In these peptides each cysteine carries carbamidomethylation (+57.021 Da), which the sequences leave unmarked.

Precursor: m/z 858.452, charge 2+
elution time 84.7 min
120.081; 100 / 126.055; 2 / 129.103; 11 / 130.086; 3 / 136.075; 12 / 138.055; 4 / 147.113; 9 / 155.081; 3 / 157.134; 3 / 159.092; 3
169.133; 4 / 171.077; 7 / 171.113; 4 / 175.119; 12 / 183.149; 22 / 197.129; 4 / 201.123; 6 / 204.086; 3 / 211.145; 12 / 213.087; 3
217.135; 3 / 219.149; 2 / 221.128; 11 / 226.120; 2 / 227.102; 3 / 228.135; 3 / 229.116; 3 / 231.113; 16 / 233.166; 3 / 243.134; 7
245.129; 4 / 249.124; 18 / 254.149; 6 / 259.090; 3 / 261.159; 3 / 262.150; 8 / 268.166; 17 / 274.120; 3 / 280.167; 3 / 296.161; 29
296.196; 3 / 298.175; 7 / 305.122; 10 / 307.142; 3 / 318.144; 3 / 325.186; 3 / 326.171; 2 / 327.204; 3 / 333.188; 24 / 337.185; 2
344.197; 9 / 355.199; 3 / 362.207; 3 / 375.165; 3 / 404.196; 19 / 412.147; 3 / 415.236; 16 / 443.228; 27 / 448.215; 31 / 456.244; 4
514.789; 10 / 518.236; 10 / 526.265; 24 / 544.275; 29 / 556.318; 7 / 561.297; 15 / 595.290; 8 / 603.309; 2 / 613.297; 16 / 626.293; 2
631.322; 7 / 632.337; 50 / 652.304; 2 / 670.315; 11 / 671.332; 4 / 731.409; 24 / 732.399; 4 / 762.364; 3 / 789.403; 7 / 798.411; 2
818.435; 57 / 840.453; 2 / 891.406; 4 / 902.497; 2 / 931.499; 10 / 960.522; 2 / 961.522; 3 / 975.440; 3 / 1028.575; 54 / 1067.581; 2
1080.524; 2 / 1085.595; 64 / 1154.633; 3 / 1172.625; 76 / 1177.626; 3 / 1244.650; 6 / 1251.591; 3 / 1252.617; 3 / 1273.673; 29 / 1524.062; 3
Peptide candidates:
1. [Gln->pyro-Glu]-QAIFTSGPISVAIDASR, probability 99%
Molecular formula: C76H122N20O25
Cleavages seen: 13 of 16
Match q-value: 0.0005
Taxon: Psylliodes chrysocephalus
Interpreted peaks: 175.119 y1 | 262.150 y2 | 333.188 y3 | 448.215 y4 | 561.297 y5 | 632.337 y6 | 731.409 y7 | 818.435 y8 | 1028.575 y10 | 514.789 y10^2 | 1085.595 y11 | 1172.625 y12 | 1273.673 y13 | 296.161 b3 | 443.228 b4 | 544.275 b5 | 1067.581 y11-H2O | 526.265 b5-H2O | 613.297 b6-H2O | 670.315 b7-H2O | 155.081 a2 | 268.166 a3 | 415.236 a4 | 171.113 VA internal | 183.149 PI-CO internal | 201.123 IS internal | 211.145 PI internal | 221.128 FT-CO internal | 229.116 ID internal | 231.113 FT-H2O internal | 233.166 IF-CO internal | 249.124 FT internal | 261.159 IF internal | 280.167 PIS-H2O internal | 298.175 PIS internal | 344.197 IFT-H2O internal | 355.199 SGPI internal | 362.207 IFT internal | 120.081 immonium F

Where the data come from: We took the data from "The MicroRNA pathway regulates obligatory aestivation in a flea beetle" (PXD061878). Source organism: Psylliodes chrysocephalus. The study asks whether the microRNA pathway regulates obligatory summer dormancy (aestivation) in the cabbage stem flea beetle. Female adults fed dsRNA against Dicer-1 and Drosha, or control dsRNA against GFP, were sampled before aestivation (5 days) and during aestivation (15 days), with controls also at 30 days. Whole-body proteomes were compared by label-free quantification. Sample details: material: whole body, adult females (pool of 4). Digested with trypsin. Spectra were recorded on Q Exactive using HCD fragmentation.